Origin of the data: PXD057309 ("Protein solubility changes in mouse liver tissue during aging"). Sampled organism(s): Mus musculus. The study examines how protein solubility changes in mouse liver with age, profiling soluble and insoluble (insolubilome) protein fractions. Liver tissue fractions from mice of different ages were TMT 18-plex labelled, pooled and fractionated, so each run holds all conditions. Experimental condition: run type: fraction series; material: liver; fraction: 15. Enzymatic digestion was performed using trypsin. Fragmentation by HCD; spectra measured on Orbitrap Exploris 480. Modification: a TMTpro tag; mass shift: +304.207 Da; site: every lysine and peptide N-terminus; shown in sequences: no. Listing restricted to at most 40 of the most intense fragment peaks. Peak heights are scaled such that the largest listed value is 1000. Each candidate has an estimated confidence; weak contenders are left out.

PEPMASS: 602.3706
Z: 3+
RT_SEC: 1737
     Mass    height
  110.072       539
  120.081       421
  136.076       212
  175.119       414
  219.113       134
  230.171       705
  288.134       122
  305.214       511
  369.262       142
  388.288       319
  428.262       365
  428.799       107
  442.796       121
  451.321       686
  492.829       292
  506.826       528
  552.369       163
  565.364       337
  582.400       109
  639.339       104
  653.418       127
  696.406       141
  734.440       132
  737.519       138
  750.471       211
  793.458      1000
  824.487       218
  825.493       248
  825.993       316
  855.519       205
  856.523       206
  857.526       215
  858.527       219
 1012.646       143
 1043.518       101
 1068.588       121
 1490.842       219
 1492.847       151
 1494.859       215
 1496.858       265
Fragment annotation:
451.32	y1 +K
565.36	y2 +N
696.41	y3 +M
793.46	y4 +P
1068.59	y6 +FQ
737.52	b1 +K
369.26	b1^2
442.80	b2^2 +F
1012.65	b3 +Q
506.83	b3^2
120.08	imm F
305.21	cleaved tag
Likeliest peptide: KFQPMNK (prob. 0.99)
Calculated mass: 1804.0851 Da | Explained intensity: 39% | From protein: Sperm-associated antigen 7 (Spag7, Q7TNE3) | Residues: 69-75 | Species: Mus musculus | Neutral mass: 1804.090 Da | Residues whose order the peaks leave open: none